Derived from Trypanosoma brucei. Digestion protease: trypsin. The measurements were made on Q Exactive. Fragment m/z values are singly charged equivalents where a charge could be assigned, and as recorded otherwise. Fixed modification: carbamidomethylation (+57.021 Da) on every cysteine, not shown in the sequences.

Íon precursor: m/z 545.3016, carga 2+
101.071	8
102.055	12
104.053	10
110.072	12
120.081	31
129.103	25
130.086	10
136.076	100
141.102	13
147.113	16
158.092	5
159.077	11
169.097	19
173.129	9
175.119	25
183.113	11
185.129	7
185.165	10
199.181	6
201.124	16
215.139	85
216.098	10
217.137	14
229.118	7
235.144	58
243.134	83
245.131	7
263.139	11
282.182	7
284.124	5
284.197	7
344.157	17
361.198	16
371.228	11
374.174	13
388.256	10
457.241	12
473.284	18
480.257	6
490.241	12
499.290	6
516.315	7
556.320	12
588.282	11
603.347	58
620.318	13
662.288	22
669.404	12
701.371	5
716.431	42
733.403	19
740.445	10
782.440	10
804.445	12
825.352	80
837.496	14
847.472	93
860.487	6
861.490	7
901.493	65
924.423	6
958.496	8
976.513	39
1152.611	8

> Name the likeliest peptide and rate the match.
  IEMLSQQIK (secure)

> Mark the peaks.
847.472 (y7); 215.139 (a2); 243.134 (b2); 603.347 (y5); 716.431 (y6); 976.513 (y8); 129.103 (y1-H2O); 344.157 (int SQQ); 147.113 (y1); 374.174 (b3); 457.241 (int LSQQ); 102.055 (immonium E); 371.228 (y3-NH3); 130.086 (y1-NH3); 388.256 (y3); 104.053 (immonium M); 101.071 (immonium Q); 958.496 (y8-H2O); 516.315 (y4); 499.290 (y4-NH3)

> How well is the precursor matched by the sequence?
The theoretical m/z is 545.3023, which gives an error of -1.2 ppm.

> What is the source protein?
C2 NT-type domain-containing protein (Tb08.10J17.430, Q581A4), residues 307 to 315.

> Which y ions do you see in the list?
y1, y3, y4, y5, y6, y7 and y8.